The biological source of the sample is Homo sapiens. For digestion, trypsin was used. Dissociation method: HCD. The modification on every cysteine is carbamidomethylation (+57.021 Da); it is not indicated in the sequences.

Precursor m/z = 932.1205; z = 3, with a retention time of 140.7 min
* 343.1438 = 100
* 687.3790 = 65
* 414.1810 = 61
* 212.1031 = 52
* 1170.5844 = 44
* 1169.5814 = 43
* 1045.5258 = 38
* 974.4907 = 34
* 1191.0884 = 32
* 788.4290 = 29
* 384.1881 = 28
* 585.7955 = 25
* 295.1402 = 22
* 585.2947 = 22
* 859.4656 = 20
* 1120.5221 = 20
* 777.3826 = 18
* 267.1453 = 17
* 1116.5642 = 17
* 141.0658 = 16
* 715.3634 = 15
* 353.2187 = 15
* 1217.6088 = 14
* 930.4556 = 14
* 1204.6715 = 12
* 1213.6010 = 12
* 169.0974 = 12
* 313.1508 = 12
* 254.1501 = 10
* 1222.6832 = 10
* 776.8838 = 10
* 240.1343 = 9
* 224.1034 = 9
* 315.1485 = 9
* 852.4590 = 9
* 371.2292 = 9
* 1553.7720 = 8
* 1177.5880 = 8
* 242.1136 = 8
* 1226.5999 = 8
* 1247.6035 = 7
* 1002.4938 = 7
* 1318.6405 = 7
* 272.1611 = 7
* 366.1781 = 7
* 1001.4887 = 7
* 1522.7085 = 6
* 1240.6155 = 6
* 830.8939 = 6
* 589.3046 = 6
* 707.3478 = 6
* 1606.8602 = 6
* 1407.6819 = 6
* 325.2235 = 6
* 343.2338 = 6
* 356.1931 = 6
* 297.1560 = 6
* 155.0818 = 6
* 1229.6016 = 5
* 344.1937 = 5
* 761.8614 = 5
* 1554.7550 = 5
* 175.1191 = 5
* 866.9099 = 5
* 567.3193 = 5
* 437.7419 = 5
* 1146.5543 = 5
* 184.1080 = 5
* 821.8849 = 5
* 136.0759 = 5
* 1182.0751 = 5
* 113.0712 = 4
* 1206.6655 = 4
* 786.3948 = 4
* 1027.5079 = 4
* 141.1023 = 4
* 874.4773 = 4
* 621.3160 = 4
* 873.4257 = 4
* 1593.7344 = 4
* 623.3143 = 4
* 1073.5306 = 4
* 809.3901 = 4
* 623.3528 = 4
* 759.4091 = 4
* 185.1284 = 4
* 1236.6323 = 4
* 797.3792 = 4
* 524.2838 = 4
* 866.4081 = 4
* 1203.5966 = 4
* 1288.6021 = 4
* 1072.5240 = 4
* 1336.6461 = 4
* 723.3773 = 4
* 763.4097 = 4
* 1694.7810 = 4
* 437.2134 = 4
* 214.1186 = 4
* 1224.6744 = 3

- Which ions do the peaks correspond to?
  b3 = 343.1438, y7 = 687.3790, b4 = 414.1810, b2 = 212.1031, y11 = 1045.5258, y10 = 974.4907, y26++ = 1191.0884, y8 = 788.4290, y9 = 859.4656, b12 = 1120.5221, y12 = 1116.5642, b1 = 141.0658, y13 = 1217.6088, int(AP) = 169.0974, int(APGS) = 313.1508, int(SLA-H2O) = 254.1501, int(APA) = 240.1343, int(PGS-H2O) = 224.1034, a3 = 315.1485, int(PGS) = 242.1136, y27++ = 1226.5999, int(SLA) = 272.1611, b18-H2O++ = 830.8939, int(GAPA) = 297.1560, int(PG) = 155.0818, y7++ = 344.1937, y1 = 175.1191, b19-H2O++ M+1 = 866.9099, a2 = 184.1080, y26-H2O++ = 1182.0751, a1 = 113.0712, y11-H2O = 1027.5079, int(AP-CO) = 141.1023, int(LA) = 185.1284, b19-H2O++ = 866.4081, b14 = 1288.6021

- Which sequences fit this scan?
  (+43.01)-PAMAPGSSHLGAPASTTTAADATPSGSLAR, 0.99

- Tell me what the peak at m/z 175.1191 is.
  The ion y1 accounts for m/z 175.1191: the last residue (R), charge 1+.